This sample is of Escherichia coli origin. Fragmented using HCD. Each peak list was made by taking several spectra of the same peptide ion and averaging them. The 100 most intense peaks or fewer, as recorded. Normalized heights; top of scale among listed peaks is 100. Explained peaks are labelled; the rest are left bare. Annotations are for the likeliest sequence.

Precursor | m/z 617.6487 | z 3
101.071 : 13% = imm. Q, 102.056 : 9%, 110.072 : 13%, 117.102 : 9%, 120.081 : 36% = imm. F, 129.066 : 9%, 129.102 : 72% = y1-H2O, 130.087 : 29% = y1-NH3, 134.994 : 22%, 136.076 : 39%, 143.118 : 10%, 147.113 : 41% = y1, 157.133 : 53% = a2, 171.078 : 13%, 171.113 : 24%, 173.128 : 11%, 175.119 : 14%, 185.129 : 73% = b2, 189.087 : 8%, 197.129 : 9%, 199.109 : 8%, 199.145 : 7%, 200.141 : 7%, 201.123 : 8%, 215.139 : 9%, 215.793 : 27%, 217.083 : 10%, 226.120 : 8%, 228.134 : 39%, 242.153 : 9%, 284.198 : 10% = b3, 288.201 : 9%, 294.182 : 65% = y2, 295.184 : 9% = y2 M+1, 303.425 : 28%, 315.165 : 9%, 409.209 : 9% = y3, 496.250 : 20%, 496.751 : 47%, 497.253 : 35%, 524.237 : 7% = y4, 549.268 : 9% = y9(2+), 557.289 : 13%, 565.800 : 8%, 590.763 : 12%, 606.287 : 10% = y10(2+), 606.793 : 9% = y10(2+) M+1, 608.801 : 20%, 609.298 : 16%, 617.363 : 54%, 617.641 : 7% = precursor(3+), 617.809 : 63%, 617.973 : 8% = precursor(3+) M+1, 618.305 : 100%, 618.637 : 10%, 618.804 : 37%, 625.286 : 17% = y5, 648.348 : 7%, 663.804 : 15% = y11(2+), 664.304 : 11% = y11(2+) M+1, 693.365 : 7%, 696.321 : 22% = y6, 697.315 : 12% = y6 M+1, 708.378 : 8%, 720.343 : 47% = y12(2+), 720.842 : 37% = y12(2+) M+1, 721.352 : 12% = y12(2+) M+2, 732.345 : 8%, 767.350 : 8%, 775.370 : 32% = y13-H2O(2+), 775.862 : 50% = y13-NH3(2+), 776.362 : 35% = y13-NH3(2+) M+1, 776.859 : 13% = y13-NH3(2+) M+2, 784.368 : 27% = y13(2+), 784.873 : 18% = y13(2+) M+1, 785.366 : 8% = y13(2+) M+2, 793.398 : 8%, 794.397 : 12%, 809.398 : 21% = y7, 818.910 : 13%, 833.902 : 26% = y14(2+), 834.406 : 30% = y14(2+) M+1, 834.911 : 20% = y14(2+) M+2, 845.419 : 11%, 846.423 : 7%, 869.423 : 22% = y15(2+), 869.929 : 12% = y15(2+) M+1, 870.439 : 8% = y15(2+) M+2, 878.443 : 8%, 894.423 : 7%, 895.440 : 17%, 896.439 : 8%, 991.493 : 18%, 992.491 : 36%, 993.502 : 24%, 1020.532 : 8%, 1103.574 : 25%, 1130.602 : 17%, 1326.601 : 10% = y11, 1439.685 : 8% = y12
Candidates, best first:
  LAVQLDNC(cam)KLATDDFK (0.99)
Mods: carbamidomethylation on C8
Theoretical neutral mass: 1849.9244 Da
Intensity explained: 48%
Bonds covered: 14 of 15
Order not fixed by the main ion series: C8-K9